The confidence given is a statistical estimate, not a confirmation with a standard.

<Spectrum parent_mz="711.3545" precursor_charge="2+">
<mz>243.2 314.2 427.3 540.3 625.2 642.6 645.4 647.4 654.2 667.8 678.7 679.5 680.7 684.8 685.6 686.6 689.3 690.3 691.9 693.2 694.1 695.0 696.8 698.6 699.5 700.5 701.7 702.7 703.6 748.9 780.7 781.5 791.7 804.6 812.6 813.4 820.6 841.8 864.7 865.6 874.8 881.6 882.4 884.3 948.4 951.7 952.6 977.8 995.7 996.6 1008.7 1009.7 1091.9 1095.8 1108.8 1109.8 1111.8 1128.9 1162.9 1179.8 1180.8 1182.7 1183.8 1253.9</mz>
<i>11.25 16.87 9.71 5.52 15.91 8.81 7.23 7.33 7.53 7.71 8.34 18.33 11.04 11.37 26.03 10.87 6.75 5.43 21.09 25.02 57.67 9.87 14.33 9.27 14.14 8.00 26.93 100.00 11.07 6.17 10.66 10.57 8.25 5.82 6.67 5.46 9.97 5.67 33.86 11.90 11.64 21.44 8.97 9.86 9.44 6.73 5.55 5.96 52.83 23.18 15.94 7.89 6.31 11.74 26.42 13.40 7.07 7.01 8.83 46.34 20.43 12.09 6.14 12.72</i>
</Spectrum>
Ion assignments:
| m/z | ion |
|---|---|
| 243.2 | b2 |
| 314.2 | b3 |
| 427.3 | b4 |
| 642.6 | b6 |
| 679.5 | y6 |
| 702.7 | parent-H2O++ |
| 780.7 | y7 |
| 881.6 | y8 |
| 882.4 | y8 isotope |
| 977.8 | y9-H2O |
| 995.7 | y9 |
| 996.6 | y9 isotope |
| 1091.9 | y10-NH3 |
| 1108.8 | y10 |
| 1109.8 | y10 isotope |
| 1111.8 | b11-NH3 |
| 1128.9 | b11 |
| 1179.8 | y11 |
| 1180.8 | y11 isotope |
Assignment: NQALNTTNGDVFK [almost certain, 99%]
Error: -0.1 ppm
Share of listed intensity explained: 43%
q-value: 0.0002
Stretches of unproven order: N1-Q2, N8-V11, F12-K13

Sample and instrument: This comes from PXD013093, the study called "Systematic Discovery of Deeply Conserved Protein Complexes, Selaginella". Sample source (organism): Selaginella moellendorffii. Experimental condition: run type: fraction series; material: green tissue; extract: native protein extract, size exclusion chromatography; fraction: SEC fraction 12. Proteins were proteolysed with trypsin. Instrument of acquisition: Orbitrap Fusion Lumos. Fragments were measured at unit resolution, so match them within 0.5 m/z.